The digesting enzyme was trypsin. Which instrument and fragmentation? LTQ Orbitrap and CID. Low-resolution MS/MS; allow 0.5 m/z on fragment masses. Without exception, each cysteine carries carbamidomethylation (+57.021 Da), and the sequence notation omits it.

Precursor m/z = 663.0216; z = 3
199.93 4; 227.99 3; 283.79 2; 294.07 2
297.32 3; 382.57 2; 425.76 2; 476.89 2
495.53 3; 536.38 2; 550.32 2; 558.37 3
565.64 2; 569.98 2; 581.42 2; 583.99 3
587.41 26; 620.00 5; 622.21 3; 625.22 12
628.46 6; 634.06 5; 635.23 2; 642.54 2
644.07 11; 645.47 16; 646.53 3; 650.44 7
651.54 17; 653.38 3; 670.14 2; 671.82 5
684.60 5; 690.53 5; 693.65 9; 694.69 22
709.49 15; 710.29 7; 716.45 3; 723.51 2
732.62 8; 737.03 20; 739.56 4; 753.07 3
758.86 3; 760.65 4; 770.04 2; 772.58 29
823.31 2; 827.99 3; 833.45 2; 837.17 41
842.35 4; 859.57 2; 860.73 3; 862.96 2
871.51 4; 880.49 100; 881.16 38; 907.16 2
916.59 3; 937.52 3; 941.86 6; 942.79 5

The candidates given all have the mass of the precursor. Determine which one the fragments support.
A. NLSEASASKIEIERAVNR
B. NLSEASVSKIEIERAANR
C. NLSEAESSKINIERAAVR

It is B, NLSEASVSKIEIERAANR.

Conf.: 99%
Fragment matches: 227.99 -> b2, 536.38 -> y9^2+, 587.41 -> y5, 625.22 -> y17^3+, 644.07 -> y11^2+, 693.65 -> y12^2+, 716.45 -> y6, 737.03 -> y13^2+, 772.58 -> y14^2+, 837.17 -> y15^2+, 880.49 -> y16^2+, 916.59 -> b9